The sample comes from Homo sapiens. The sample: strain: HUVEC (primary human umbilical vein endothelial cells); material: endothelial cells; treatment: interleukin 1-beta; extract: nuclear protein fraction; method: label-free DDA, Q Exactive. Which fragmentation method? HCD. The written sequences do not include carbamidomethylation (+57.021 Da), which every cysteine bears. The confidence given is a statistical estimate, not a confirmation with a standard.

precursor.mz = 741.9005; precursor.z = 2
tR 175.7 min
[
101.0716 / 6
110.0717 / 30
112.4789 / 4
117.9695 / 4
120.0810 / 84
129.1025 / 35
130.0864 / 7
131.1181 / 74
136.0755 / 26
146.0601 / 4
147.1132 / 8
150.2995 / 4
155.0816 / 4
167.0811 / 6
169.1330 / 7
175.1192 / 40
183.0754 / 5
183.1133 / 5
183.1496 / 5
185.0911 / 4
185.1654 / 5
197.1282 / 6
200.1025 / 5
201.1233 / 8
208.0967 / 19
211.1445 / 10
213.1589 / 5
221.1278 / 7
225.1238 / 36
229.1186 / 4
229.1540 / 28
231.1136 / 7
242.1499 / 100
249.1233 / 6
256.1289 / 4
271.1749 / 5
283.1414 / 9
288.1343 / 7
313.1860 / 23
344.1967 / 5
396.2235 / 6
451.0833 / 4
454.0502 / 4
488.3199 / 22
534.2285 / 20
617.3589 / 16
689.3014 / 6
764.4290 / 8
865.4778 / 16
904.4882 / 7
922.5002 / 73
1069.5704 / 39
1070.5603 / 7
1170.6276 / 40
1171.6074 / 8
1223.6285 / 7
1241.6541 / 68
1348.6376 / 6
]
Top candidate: LQATFGTFESILR
Match confidence: 99%
Alternatives: -
PTMs: none
Calculated mass: 1481.7878 Da
Precursor mass error: -0.9 ppm
Share of listed intensity explained: 58%
Source protein: Cytoskeleton-associated protein 4 (CKAP4, Q07065)
Location: 165-177
Precursor neutral mass: 1481.786 Da
Matched peaks: 101.0716: immonium Q; 120.0810: immonium F; 175.1192: y1; 183.1133: internal SI-H2O; 200.1025: internal QA; 201.1233: internal SI; 221.1278: internal TF-CO; 225.1238: b2-NH3; 231.1136: internal TF-H2O; 242.1499: b2; 249.1233: internal TF; 271.1749: y2-NH3; 313.1860: b3; 396.2235: b4-H2O; 488.3199: y4; 617.3589: y5; 764.4290: y6; 865.4778: y7; 904.4882: y8-H2O; 922.5002: y8; 1069.5704: y9; 1241.6541: y11